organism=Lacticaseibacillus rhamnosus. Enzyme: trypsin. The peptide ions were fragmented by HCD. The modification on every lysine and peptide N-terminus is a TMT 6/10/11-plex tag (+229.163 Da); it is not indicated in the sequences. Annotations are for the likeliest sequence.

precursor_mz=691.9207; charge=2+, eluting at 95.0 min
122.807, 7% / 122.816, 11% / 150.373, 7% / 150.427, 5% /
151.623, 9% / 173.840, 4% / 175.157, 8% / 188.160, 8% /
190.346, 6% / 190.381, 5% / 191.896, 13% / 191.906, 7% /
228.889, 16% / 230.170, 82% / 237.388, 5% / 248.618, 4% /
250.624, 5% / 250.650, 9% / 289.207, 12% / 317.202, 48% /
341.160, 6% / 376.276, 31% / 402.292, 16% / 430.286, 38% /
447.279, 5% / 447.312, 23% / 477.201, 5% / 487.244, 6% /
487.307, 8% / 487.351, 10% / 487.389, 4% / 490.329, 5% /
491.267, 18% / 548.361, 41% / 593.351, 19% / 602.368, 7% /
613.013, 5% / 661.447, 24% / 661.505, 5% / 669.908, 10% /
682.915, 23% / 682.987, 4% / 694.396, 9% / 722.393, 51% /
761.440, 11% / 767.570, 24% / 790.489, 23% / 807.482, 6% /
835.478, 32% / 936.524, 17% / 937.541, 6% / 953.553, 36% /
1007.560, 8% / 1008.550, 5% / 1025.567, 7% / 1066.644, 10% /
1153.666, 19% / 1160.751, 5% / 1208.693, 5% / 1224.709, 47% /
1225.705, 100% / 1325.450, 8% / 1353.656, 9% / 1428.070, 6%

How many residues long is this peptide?
Its length is 8 residues.

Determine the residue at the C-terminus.
K, that is, lysine.

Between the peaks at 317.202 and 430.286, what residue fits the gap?
The gap is 113.084, which matches leucine or isoleucine (L/I), residue mass 113.084.

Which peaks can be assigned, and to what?
230.170 is whole tag, 289.207 is a1, 317.202 is b1, 376.276 is y1, 402.292 is a2, 430.286 is b2, 447.312 is y2, 548.361 is y3, 593.351 is b3, 661.447 is y4, 682.915 is p-18^2, 694.396 is a4, 722.393 is b4, 790.489 is y5, 807.482 is a5, 835.478 is b5, 936.524 is b6, 953.553 is y6, 1007.560 is b7, 1066.644 is y7

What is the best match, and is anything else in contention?
SIYEITAK (confidence 99%)

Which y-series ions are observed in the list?
y1, y2, y3, y4, y5, y6 and y7.

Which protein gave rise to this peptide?
Toxic anion resistance protein (H0N82_08240, A0A853J4M5), residues 133 to 140 (other genes whose proteins hold it: 3).

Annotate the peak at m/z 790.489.
At m/z 790.489 the ion is y5, which denotes the last 5 residues (EITAK), charge 1+.